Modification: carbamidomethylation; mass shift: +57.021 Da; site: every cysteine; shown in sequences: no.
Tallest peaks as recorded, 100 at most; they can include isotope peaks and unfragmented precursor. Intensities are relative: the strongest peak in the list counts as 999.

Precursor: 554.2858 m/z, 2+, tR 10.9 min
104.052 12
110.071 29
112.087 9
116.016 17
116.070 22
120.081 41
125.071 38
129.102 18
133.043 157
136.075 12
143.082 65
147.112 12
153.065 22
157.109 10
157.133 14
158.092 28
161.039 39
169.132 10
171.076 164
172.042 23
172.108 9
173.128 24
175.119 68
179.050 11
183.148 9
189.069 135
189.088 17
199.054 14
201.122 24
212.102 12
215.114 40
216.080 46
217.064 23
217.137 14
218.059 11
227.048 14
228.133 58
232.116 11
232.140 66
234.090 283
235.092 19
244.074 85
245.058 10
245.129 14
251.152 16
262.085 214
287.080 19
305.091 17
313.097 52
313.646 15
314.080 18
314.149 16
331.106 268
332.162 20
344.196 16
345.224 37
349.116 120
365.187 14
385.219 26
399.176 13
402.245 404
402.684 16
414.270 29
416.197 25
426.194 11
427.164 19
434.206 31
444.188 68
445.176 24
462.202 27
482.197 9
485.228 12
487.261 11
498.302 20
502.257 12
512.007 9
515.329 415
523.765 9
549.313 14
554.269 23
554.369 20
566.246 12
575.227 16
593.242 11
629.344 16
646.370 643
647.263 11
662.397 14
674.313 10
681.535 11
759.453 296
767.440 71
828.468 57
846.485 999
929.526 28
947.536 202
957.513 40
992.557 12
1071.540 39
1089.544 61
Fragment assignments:
175.119,y1+
232.140,y2+
345.224,y3+
402.245,y4+
515.329,y5+
646.370,y6+
759.453,y7+
846.485,y8+
947.536,y9+
262.085,b2+
349.116,b3+
462.202,b4+
593.242,b5+
157.109,y1-H2O+
158.092,y1-NH3+
215.114,y2-NH3+
385.219,y4-NH3+
498.302,y5-NH3+
629.344,y6-NH3+
828.468,y8-H2O+
929.526,y9-H2O+
244.074,b2-H2O+
331.106,b3-H2O+
444.188,b4-H2O+
575.227,b5-H2O+
133.043,a1+
234.090,a2+
434.206,a4+
171.076,internal TS-H2O
173.128,internal SL-CO
189.088,internal TS
201.122,internal SL
217.137,internal LM-CO
228.133,internal GLG
245.129,internal LM
332.162,internal SLM
104.052,imm M
112.087,imm R-NH3
235.092,a2+ M+1
Best hit: CTSLMLGLGR
How sure: very high, 99%
Formula: C45H82N14O14S2; Monoisotopic mass: 1106.5576 Da; Precursor error: -0.5 ppm; Matched intensity: 78%; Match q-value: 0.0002; Neutral mass: 1106.557 Da; Order not fixed by the main ion series: none

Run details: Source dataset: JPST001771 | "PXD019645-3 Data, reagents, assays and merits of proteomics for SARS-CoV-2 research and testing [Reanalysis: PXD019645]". The study provides deep proteomes of cell line models used in SARS-CoV-2 research (Calu-3, Caco-2, ACE2-transfected A549, Vero E6) and follows proteome changes upon SARS-CoV-2 infection of Vero E6 cells. It also builds spectral libraries for DIA and PRM assays of viral proteins. Experimental condition: material: cells. The proteins were cleaved with trypsin. What were the spectra measured on? Orbitrap Fusion Lumos.